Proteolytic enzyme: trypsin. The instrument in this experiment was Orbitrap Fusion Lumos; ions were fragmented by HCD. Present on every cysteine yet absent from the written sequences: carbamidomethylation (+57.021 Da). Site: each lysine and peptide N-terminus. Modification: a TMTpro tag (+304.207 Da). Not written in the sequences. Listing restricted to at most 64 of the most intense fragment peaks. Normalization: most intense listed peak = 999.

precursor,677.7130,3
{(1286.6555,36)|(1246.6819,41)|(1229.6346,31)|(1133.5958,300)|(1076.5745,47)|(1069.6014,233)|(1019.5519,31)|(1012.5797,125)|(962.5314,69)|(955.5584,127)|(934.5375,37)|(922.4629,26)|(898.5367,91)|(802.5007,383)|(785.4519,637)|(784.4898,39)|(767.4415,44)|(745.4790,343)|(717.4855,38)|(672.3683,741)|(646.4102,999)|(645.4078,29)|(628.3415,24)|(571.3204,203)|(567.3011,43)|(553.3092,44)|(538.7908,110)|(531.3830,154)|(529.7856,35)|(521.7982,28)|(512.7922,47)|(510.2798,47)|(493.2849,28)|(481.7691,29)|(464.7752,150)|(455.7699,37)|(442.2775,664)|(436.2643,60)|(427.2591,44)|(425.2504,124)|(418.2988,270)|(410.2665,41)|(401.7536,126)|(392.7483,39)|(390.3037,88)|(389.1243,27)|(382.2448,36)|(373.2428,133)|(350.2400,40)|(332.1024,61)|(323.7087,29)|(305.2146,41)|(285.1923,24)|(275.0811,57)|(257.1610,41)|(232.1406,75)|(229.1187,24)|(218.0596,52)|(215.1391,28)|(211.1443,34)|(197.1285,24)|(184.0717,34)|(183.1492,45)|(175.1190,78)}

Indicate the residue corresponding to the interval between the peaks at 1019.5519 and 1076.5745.
A difference of 57.0226 is observed; it matches glycine (G), residue mass 57.0215.

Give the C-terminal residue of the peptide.
R (arginine).

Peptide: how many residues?
A total of 17 residues.

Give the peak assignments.
646.4102: b(3); 672.3683: y(6); 442.2775: y(4); 785.4519: y(7); 802.5007: b(5); 745.4790: b(4); 1133.5958: b(9); 418.2988: b(1); 1069.6014: y(11); 571.3204: y(5); 531.3830: b(2); 955.5584: y(9); 1012.5797: y(10); 425.2504: y(4)-NH3; 898.5367: y(8); 390.3037: a(1); 175.1190: y(1); 232.1406: y(2); 962.5314: b(6); 332.1024: GCGG internal; 275.0811: GCG internal; 218.0596: GC internal; 1076.5745: b(8); 183.1492: PL-CO internal; 553.3092: y(5)-H2O; 767.4415: y(7)-H2O; 1246.6819: b(10); 305.2146: intact tag; 784.4898: b(5)-H2O; 717.4855: a(4); 934.5375: a(6); 1286.6555: y(13); 211.1443: PL internal; 1019.5519: b(7); 1229.6346: y(12); 215.1391: LT internal; 229.1187: LD internal; 197.1285: LT-H2O internal

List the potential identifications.
ILDVGCGGGLLTEPLGR, secure, 99%